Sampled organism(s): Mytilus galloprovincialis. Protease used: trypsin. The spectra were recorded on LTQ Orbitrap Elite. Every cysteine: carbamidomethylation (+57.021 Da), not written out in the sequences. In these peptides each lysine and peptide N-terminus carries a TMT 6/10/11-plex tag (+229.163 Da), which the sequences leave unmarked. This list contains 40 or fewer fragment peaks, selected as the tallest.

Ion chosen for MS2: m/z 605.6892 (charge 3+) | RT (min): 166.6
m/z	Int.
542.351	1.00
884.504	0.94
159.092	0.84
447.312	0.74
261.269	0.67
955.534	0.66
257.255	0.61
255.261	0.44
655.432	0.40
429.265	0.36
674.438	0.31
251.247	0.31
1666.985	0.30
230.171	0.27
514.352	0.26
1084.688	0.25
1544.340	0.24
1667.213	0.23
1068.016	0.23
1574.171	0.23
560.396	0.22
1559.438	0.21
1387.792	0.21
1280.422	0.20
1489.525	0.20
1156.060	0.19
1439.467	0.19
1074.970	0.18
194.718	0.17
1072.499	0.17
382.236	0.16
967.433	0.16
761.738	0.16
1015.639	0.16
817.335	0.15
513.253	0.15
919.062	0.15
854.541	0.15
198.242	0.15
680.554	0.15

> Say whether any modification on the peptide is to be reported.
No.

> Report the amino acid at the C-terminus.
K, that is, lysine.

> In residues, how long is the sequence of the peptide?
12 amino acid residues.

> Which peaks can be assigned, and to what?
159.092 → imm(W)
230.171 → tag ion
429.265 → b_2
447.312 → y_2
514.352 → a_3
542.351 → b_3
560.396 → y_3
655.432 → b_4
674.438 → y_4
884.504 → b_6
955.534 → b_7

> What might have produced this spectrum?
#1 AQIINDAWNLAK, probability 0.99

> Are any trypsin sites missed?
Missed sites: 0.